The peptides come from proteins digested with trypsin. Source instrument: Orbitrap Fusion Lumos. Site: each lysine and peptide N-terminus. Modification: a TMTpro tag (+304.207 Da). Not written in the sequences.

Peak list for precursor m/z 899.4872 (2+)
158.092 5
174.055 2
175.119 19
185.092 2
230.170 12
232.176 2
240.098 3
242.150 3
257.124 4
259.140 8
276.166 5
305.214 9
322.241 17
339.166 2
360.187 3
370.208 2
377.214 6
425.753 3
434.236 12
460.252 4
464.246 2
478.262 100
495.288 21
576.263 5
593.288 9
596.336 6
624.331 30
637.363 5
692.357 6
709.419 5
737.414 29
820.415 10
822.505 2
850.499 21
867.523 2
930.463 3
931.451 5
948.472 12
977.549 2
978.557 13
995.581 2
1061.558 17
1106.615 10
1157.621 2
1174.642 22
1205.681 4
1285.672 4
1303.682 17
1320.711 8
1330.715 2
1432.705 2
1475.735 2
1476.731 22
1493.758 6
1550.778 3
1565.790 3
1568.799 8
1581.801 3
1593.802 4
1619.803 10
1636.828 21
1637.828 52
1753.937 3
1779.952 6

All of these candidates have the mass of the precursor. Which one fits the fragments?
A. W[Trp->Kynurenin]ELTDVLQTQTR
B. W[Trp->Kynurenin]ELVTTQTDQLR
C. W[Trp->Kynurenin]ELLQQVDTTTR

Candidate C. The counts of b and y ions that match are 8 for A, 7 for B and 19 for C.

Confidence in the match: 0.90
Explained peaks: y1-NH3 158.092; y1 175.119; internal LQ 242.150; internal QQ 257.124; y2-NH3 259.140; y2 276.166; whole tag 305.214; y3-NH3 360.187; internal LQQ 370.208; y3 377.214; y4-H2O 460.252; y4 478.262; b1 495.288; y5-NH3 576.263; y5 593.288; a2 596.336; b2 624.331; y6 692.357; a3 709.419; b3 737.414; y7 820.415; a4 822.505; b4 850.499; y8-H2O 930.463; y8-NH3 931.451; y8 948.472; b5 978.557; y9 1061.558; b6 1106.615; y10-NH3 1157.621; y10 1174.642; b7 1205.681; y11-H2O 1285.672; y11 1303.682; b8 1320.711